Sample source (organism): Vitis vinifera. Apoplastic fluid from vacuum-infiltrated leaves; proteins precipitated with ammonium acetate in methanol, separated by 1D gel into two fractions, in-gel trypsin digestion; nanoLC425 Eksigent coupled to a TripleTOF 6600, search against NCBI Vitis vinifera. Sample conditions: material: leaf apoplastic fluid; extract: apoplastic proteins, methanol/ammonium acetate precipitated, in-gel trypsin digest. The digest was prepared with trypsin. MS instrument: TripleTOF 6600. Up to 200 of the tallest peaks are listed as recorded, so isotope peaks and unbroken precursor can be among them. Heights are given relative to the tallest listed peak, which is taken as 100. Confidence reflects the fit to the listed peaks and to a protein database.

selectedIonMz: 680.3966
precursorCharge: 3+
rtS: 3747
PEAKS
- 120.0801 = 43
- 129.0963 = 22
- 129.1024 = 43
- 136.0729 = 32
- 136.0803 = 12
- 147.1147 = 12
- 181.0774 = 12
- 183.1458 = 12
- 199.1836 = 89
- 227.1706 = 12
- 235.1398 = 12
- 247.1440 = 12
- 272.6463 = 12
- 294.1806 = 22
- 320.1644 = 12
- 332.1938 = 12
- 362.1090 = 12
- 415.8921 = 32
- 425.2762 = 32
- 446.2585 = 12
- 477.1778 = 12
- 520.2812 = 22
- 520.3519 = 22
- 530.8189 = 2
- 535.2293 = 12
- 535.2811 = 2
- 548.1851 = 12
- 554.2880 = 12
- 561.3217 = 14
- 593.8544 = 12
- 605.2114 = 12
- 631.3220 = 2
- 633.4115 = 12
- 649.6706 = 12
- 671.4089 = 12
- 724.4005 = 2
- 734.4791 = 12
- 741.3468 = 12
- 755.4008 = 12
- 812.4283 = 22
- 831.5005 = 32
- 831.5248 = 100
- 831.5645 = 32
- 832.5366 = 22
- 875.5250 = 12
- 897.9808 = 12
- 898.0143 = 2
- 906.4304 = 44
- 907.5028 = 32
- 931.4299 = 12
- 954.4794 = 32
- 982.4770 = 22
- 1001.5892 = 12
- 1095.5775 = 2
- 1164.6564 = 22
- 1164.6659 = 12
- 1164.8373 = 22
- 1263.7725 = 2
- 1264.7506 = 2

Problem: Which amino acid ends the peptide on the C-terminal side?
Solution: K (lysine).

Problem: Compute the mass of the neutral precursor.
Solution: M = (m/z − 1.00728) × 3 = 2038.168 Da.

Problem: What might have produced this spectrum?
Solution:
1. LIEEYKVYGLPTLILFK (confident)

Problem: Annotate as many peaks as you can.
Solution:
147.1147  y1
294.1806  y2
520.3519  y4
633.4115  y5
734.4791  y6
831.5248  y7
1164.6659  y10
1263.7725  y11
227.1706  b2
1095.5775  b9
129.1024  y1-H2O
898.0143  y15-H2O 2+
199.1836  a2
320.1644  internal VYG
425.2762  internal LPTL
520.2812  internal EYKV
554.2880  internal YKVY
120.0801  imm(F)
136.0729  imm(Y)
832.5366  y7 isotope

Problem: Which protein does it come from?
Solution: Pentatricopeptide repeat-containing protein, chloroplastic (PCMP-H33_25, A0A438CZ32), residues 39 to 55; number of other genes with the same peptide: 9.